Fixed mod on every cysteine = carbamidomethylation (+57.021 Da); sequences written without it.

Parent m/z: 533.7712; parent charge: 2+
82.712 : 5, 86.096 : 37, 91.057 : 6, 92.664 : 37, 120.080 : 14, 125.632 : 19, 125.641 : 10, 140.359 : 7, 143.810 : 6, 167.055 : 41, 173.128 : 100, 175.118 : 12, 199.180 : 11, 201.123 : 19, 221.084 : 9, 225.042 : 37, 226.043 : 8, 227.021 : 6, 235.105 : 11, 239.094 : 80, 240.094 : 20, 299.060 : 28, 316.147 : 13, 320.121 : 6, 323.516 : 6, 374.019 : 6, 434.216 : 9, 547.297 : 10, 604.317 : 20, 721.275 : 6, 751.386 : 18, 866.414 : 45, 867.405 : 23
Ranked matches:
1. SLDFGLVCR, probability 99%
Mods: only the fixed ones
Elemental formula: C46H75N13O14S
Theoretical neutral mass: 1065.5277 Da
Mass error: +0.1 ppm
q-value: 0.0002
Source protein: Mucin-5B (MUC5B, Q9HC84)
Species: Homo sapiens
Precursor neutral mass: 1065.528 Da
Specificity: one end was not made by the enzyme
Peak annotations: 173.128 (a2), 866.414 (y7), 86.096 (immonium L/I), 604.317 (y5), 201.123 (b2), 751.386 (y6), 120.080 (immonium F), 316.147 (b3), 175.118 (y1), 547.297 (y4), 434.216 (y3), 320.121 (int(DFG))

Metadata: Taxon: Homo sapiens. Saliva from people presenting with symptoms suggestive of tuberculosis was profiled by label-free shotgun proteomics to find candidate diagnostic protein biomarkers. Eleven confirmed TB cases were age-matched with eleven patients with other respiratory diseases, and pooled TB and non-TB samples were also run. Recorded for this sample: material: saliva. Digestion: trypsin. The instrument was Q Exactive, and the fragmentation method was HCD.